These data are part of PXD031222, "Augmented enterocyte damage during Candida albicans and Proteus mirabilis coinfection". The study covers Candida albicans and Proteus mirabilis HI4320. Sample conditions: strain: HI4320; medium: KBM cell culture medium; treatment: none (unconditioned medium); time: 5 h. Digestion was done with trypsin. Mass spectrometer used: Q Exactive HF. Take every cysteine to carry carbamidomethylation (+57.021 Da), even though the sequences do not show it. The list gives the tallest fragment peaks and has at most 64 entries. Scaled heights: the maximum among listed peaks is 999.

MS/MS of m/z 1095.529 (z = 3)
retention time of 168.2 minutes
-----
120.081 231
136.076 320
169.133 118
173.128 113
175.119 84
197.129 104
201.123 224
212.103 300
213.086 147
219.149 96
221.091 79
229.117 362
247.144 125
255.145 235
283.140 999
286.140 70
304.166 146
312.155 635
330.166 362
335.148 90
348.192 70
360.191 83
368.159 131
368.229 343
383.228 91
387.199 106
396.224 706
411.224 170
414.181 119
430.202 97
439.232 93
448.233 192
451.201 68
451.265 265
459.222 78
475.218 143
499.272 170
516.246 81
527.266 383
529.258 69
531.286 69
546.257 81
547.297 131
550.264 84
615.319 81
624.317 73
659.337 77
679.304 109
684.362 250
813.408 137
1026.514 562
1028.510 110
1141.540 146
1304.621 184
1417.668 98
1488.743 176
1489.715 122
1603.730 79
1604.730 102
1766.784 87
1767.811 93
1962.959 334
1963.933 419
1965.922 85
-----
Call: VETVFGYPGGAIMPVYDALYDGGVEHVLCR
Conf.: 99%
Modifications: only the fixed ones; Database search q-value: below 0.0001; Protein match: Acetolactate synthase (ilvG, B4F1U0); Location: 16-45; Protein's organism: Proteus mirabilis; Stretches of unproven order: V1-E2, V4-M13, P14-V15, G22-V24
Fragment ions: 283.140 int(PGGA), 396.224 int(PGGAI), 312.155 b3-H2O, 1026.514 y9, 527.266 int(PGGAIM), 229.117 b2, 330.166 b3, 1962.959 y17, 136.076 imm. Y, 212.103 int(PGG), 684.362 y5, 120.081 imm. F, 201.123 a2, 448.233 y3, 1304.621 y11, 1488.743 y13, 411.224 b4-H2O, 1141.540 y10, 304.166 int(VFG), 475.218 int(PVYD), 813.408 y6, 368.159 int(FGY), 547.297 y4, 247.144 int(VF), 169.133 int(PV-CO), 197.129 int(PV), 1604.730 y14 13C, 1417.668 y12, 219.149 int(VF-CO), 335.148 y2, 1766.784 y15, 175.119 y1, 360.191 int(PVY), 546.257 int(PVYDA), 615.319 b6-H2O, 1603.730 y14, 221.091 int(GY), 659.337 int(PVYDAL), 348.192 int(TVF), 286.140 int(GVE)